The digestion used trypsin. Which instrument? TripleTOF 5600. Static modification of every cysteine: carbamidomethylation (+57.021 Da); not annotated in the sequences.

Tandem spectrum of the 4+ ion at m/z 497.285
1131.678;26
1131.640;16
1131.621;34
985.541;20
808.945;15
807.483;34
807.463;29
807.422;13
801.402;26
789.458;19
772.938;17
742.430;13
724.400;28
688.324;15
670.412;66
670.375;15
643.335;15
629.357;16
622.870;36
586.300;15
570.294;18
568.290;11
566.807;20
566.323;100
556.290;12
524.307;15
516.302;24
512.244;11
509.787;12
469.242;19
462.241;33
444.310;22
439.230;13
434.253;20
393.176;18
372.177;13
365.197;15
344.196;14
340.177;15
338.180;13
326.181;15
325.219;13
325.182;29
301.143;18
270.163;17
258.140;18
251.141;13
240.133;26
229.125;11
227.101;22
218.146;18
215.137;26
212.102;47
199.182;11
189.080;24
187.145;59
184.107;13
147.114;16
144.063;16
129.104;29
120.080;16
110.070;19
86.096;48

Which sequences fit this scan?
GVTIASGGVLPNIHPELLAK
Match probability: 99%
Other contenders: n/a

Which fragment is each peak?
86.096 (imm L/I) | 110.070 (imm H) | 129.104 (a2) | 147.114 (y1) | 218.146 (y2) | 240.133 (b3-H2O) | 258.140 (b3) | 325.182 (internal-LPN) | 444.310 (y4) | 462.241 (internal-PNIH) | 566.323 (y10(2+)) | 622.870 (y11(2+)) | 643.335 (b8) | 670.412 (y6) | 724.400 (b9-H2O) | 772.938 (y15(2+)) | 789.458 (y7-H2O) | 807.463 (y7) | 1131.640 (y10)

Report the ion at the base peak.
At m/z 566.323 the ion is y10(2+), which denotes the last 10 residues (PNIHPELLAK), charge 2+.